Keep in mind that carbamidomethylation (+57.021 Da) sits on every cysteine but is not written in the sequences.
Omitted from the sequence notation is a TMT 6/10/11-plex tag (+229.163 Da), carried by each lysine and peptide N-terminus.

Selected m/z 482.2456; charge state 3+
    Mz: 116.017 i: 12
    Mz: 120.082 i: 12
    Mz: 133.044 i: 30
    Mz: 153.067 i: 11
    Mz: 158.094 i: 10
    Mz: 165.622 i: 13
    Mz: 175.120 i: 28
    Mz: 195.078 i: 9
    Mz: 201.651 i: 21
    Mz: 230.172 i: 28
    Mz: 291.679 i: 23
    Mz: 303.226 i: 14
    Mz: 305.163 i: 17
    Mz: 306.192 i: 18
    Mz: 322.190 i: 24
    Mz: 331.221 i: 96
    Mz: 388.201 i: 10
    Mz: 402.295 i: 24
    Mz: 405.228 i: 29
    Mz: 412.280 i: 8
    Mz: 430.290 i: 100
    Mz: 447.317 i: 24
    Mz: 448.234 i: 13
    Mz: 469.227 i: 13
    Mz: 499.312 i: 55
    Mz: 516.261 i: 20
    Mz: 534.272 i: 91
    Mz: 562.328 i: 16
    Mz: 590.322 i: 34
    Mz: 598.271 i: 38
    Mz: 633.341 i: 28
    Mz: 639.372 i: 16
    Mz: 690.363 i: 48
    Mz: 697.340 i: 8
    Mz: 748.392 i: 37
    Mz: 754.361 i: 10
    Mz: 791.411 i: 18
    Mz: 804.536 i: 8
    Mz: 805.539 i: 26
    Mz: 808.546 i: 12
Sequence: TVCTGVEM(ox)FR, firm, 99%
Elemental formula: C58[13C]4H102N15[15N]O19S2
Monoisotopic mass: 1443.7053 Da
Share of listed intensity explained: 73%
Bond coverage: 9 of 9
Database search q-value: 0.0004
From protein: Elongation factor Tu (tuf, B8G1W4)
Taxon: Desulfitobacterium hafniense
Assigned peaks: 120.082 = imm. F | 133.044 = imm. C(cam) | 158.094 = y1-NH3 | 175.120 = y1 | 230.172 = tag ion | 303.226 = a1 | 305.163 = y2-NH3 | 322.190 = y2 | 331.221 = b1 | 402.295 = a2 | 405.228 = y3-CH4SO | 412.280 = b2-H2O | 430.290 = b2 | 469.227 = y3 | 534.272 = y4-CH4SO | 562.328 = a3 | 590.322 = b3 | 598.271 = y4 | 633.341 = y5-CH4SO | 690.363 = y6-CH4SO | 697.340 = y5 | 748.392 = b5 | 754.361 = y6 | 791.411 = y7-CH4SO

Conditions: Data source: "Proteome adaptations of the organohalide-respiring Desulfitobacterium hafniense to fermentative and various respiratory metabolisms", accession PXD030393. The material is from Desulfitobacterium hafniense DCB-2. Recorded for this sample: strain: DCB-2; material: cells; extract: OFF-Gel peptide fraction; fraction: 07. Peptides were produced with trypsin as the protease. Fragment spectra were generated by HCD and measured on Orbitrap Fusion Lumos.